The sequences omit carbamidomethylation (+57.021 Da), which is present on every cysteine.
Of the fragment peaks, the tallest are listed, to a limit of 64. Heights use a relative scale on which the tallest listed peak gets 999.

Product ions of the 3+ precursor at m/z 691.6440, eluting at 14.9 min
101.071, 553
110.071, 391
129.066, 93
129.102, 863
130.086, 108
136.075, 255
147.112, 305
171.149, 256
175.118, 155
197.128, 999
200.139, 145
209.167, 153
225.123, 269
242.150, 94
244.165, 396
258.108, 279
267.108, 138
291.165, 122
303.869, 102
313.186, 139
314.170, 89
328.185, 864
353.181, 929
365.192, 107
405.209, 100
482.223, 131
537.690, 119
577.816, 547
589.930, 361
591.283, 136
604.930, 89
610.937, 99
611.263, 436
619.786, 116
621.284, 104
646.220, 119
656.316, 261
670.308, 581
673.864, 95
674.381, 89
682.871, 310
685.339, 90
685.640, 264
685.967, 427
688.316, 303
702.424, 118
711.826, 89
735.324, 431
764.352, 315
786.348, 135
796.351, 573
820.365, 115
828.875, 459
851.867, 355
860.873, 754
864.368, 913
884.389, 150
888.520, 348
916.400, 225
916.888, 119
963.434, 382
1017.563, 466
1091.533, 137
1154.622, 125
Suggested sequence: (-17.03)-QIQESEHM(+15.99)KVENSENGSK
Posterior probability: 0.99
Error: -0.7 ppm; Backbone bonds with an ion: 13 of 17; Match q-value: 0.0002; Source protein: Myosin light chain kinase, smooth muscle (MYLK, Q15746); Position in protein: 1277-1294; Observed mass: 2071.910 Da
Marked peaks: y1 at 147.112; y3 at 291.165; y4 at 405.209; y6 at 621.284; y7 at 735.324; y8 at 864.368; y9 at 963.434; y10 at 1091.533; y11(2+) at 619.786; y12(2+) at 688.316; y14(2+) at 796.351; y15(2+) at 860.873; b2 at 225.123; b3 at 353.181; b4 at 482.223; y1-H2O at 129.102; y1-NH3 at 130.086; y12-CH4SO(2+) at 656.316; y14-CH4SO(2+) at 764.352; y15-CH4SO(2+) at 828.875; y15-H2O(2+) at 851.867; a2 at 197.128; precursor-CH4SO(3+) at 670.308; precursor-H2O(3+) at 685.640; precursor-NH3(3+) at 685.967; IQ internal at 242.150; QE internal at 258.108; EH internal at 267.108; imm(Q) at 101.071; imm(H) at 110.071

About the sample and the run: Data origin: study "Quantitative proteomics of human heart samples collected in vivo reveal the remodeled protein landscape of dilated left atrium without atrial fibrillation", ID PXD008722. Sample: Homo sapiens. Sample details: material: right atrium biopsy; clinical group: mitral valve regurgitation; fraction: 2. Proteins were subjected to digestion with trypsin. Mass spectrometer: Q Exactive. Fragmentation method: HCD.